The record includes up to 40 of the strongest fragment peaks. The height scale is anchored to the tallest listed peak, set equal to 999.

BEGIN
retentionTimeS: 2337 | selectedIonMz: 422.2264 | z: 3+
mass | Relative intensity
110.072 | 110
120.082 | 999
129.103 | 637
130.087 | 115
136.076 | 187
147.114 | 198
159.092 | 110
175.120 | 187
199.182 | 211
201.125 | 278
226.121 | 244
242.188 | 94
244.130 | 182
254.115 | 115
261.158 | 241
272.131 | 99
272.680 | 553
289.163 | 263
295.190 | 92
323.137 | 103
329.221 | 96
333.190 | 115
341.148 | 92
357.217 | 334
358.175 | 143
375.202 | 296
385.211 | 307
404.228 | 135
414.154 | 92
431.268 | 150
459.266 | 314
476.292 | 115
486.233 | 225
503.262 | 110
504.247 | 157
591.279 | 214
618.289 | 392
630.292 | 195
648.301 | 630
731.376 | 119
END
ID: IKDIFGSENNK
Match probability: 0.99
Not ruled out: none
Modifications: none | Theoretical neutral mass: 1263.6459 Da | Error: +9.0 ppm | Explained intensity: 51% | Bonds covered: 8 of 10 | Measured neutral mass: 1263.657 Da
What each peak is:
y1 +K 147.114
y2 +N 261.158
y3 +N 375.202
y4 +E 504.247
y5 +S 591.279
y6 +G 648.301
b2 +IK 242.188
b3 +D 357.217
y1-18 129.103
y1-17 130.087
y2-17 244.130
y3-17 358.175
y4-18 486.233
y6-18 630.292
a3 329.221
imm F 120.082

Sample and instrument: Proteins were subjected to digestion with trypsin. Run on Orbitrap Fusion Lumos, fragmented with HCD.